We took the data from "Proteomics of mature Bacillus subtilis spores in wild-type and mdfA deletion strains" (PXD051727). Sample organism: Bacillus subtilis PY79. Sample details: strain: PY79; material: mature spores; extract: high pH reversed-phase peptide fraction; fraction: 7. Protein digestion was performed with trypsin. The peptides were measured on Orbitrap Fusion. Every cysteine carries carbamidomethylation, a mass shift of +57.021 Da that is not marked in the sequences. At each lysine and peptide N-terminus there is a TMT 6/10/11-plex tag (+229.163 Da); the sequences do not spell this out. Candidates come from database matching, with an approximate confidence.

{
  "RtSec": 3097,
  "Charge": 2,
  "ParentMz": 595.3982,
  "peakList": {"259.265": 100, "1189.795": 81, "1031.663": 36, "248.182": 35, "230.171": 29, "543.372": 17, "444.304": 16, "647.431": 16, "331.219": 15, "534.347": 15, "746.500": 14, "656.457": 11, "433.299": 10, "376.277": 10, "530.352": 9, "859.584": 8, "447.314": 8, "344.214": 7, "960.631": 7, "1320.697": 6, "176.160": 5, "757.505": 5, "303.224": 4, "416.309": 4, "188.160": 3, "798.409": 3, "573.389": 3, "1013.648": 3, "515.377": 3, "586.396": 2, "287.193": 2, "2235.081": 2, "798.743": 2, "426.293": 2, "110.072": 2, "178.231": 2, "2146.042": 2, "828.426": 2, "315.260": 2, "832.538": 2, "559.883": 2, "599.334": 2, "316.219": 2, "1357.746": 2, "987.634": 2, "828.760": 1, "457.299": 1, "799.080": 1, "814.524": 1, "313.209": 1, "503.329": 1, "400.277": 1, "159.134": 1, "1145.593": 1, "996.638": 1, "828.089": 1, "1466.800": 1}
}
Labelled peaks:
230.171: cleaved tag
303.224: a1
331.219: b1
376.277: y1
416.309: a2
426.293: b2-H2O
433.299: y2
444.304: b2
515.377: a3
534.347: y3
543.372: b3
586.396: prec-H2O(2+)
647.431: y4
656.457: b4
746.500: y5
757.505: b5
814.524: b6
859.584: y6
1189.795: prec
Peptide: TIVLTGK 99%
Error: -2.4 ppm
Cleavages seen: 6 of 6
Protein: DNA ligase (ligA, O31498)
Protein positions: 599-605
Measured neutral mass: 1188.782 Da